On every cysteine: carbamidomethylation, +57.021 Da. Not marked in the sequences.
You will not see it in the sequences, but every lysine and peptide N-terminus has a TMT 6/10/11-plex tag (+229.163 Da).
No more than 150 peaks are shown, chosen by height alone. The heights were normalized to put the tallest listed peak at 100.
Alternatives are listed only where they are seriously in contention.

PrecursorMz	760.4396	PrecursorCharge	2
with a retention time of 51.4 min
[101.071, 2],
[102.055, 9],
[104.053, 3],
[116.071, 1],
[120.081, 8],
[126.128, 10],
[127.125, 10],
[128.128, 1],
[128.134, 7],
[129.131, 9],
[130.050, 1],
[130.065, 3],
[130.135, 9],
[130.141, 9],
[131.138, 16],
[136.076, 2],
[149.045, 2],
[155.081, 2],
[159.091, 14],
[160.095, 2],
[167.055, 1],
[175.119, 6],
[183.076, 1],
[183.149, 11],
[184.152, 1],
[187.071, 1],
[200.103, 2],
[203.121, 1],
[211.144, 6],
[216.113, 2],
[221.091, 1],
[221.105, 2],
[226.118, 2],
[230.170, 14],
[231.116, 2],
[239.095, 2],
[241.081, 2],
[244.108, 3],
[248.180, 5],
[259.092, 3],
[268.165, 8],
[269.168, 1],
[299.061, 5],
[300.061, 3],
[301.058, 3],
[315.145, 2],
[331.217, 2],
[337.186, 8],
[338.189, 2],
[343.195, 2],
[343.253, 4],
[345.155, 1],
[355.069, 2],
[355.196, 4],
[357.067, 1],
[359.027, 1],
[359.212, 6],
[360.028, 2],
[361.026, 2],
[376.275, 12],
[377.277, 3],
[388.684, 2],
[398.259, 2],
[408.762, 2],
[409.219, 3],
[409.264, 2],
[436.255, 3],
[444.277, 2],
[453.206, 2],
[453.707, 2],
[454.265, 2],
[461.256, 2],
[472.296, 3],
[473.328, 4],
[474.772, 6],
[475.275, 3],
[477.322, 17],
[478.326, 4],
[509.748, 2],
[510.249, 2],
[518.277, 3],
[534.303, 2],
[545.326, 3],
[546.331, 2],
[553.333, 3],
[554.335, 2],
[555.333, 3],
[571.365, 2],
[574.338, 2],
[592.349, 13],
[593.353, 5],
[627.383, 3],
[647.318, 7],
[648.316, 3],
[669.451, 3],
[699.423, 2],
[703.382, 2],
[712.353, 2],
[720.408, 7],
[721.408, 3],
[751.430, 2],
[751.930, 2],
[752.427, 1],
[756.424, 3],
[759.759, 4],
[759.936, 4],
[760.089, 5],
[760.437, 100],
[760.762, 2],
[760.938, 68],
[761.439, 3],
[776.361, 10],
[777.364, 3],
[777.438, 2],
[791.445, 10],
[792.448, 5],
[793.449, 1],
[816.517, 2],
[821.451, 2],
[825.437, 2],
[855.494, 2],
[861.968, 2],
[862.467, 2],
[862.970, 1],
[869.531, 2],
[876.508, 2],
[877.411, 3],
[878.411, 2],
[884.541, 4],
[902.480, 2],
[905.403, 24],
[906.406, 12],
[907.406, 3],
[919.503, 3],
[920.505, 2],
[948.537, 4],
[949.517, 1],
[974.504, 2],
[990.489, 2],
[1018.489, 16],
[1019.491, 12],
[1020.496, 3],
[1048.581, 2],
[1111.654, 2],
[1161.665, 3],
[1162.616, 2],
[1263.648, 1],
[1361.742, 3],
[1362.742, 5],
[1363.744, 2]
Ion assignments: 175.119 is y1; 409.219 is y3; 821.451 is y7; 949.517 is y8; 1048.581 is y9; 1161.665 is y10; 359.212 is b1; 472.296 is b2; 571.365 is b3; 699.423 is b4; 869.531 is b6; 1111.654 is b8; 331.217 is a1; 751.430 is prec-H2O++; 751.930 is prec-NH3++; 760.437 is prec++; 101.071 is imm Q; 102.055 is imm E; 120.081 is imm F; 230.170 is intact tag; 126.128 is tag reporter; 127.125 is tag reporter; 128.128 is tag reporter; 128.134 is tag reporter; 129.131 is tag reporter; 130.135 is tag reporter; 130.141 is tag reporter; 131.138 is tag reporter; 752.427 is prec-NH3++ iso1; 760.938 is prec++ iso1; 761.439 is prec++ iso2
Call: EIVQGLLEFSR (confidence 0.90)
Modified residues: only the fixed ones
Formula: C66[13C]4H115N16[15N]O20
Calculated monoisotopic mass: 1518.8609 Da
Mass error: +2.5 ppm
Bond coverage: 7 of 10
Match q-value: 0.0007
Order not fixed by the main ion series: G5-L6, L7-E8, F9-S10
Probable co-eluting peptide: SSGGEEELPIGSVVMATGWQAQDTK [z=4] - 376.275 is y1; 461.256 is b3; 477.322 is y2; 518.277 is b4; 592.349 is y3; 647.318 is b5; 720.408 is y4; 776.361 is b6; 791.445 is y5; 905.403 is b7; 919.503 is y6; 1018.489 is b8; 1263.648 is y9

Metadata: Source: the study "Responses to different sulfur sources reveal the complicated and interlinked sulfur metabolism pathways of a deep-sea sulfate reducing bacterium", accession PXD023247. Species: Oceanidesulfovibrio marinus. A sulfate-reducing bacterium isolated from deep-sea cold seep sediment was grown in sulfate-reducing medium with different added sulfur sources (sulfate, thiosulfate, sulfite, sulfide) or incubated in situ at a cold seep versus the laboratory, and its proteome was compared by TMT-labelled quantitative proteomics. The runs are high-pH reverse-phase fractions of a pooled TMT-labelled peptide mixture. Sample conditions: run type: fraction series; strain: CS1; material: cells. Protease: trypsin. Acquired on Q Exactive Plus with HCD.